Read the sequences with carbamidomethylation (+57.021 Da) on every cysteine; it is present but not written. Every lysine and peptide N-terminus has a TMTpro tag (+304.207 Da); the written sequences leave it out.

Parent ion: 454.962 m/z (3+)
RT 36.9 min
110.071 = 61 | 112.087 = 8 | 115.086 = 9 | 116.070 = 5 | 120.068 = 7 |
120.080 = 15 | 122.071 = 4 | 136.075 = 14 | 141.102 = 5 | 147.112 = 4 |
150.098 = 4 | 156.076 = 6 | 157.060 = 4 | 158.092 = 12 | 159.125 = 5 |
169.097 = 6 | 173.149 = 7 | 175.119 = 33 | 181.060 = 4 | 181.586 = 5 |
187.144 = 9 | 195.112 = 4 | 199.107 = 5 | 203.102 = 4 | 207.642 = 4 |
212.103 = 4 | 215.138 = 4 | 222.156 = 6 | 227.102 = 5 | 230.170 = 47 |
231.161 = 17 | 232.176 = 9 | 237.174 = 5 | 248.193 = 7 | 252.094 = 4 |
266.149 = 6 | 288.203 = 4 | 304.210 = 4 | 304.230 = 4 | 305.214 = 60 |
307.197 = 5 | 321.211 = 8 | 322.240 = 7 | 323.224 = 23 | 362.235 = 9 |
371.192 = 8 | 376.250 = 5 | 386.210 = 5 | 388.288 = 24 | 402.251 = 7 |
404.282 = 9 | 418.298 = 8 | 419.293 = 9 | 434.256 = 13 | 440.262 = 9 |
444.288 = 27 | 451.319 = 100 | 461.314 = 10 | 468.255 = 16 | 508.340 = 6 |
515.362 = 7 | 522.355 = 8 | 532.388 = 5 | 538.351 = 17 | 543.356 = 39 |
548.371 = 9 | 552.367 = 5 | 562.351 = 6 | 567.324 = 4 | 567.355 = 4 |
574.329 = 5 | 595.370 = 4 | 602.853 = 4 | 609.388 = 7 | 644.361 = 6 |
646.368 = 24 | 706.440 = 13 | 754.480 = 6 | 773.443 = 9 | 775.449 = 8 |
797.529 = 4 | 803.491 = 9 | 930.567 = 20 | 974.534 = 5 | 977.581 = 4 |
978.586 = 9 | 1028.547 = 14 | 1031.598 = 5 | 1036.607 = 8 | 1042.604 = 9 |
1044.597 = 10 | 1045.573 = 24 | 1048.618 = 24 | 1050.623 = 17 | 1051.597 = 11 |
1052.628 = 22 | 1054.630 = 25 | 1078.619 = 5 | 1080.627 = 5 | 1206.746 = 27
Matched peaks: 451.32 is y(1), 538.35 is y(2), 609.39 is y(3), 706.44 is y(4), 803.49 is y(5), 402.25 is y(5)^2+, 461.31 is b(1), 231.16 is b(1)^2+, 543.36 is b(2)-NH3, 532.39 is a(2), 112.09 is imm(R-NH3), 305.21 is cleaved tag
Peptide candidates:
* RVPPASK: high
Monoisotopic mass: 1361.8640 Da | Intensity explained: 25% | Protein match: Ubiquitin-associated protein 2 (Ubap2, Q91VX2) | Protein positions: 509-515

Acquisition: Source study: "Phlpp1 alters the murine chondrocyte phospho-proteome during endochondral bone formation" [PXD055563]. Material from Mus musculus was analysed. The study asks whether the phosphatases Phlpp1 and Phlpp2 regulate endochondral ossification and how their loss changes chondrocyte signaling. Chondrocytes from wild type, Phlpp1-/-, Phlpp2-/- and Phlpp1/2 double knockout mice were profiled by TMTpro-multiplexed total and phospho-proteomics, alongside transcriptomics. The sample: material: chondrocytes; extract: total protein (unenriched); fraction: 12. The proteins had been digested by trypsin. MS used: Orbitrap Fusion Lumos.